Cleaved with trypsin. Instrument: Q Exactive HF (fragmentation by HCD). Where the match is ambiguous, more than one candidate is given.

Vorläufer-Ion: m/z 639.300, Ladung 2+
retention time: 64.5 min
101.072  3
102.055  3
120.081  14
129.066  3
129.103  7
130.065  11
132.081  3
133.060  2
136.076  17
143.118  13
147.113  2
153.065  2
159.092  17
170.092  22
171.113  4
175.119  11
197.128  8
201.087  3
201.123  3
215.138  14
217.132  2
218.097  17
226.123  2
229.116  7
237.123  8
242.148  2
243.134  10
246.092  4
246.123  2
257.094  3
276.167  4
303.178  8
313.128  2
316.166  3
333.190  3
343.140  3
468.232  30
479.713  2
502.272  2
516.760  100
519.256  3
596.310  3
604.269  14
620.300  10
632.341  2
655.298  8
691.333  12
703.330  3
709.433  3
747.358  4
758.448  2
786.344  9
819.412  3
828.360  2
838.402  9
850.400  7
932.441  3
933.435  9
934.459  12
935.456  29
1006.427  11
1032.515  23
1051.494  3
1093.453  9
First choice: NMPPFATGETGR (almost certain)
Modified residues: none
Formula: C54H84N16O18S
Matched intensity: 48%
Bond coverage: 8 of 11
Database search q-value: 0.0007
Precursor neutral mass: 1276.585 Da
Stretches of unproven order: N1-M2, G8-E9, T10-G11
Peak assignments: y1 = 175.119, y3 = 333.190, y5 = 519.256, y6 = 620.300, y7 = 691.333, y8 = 838.402, y9 = 935.456, y9^2 = 468.232, y10 = 1032.515, y10^2 = 516.760, b2 = 246.092, b3 = 343.140, y3-NH3 = 316.166, a2 = 218.097, immonium E = 102.055, immonium F = 120.081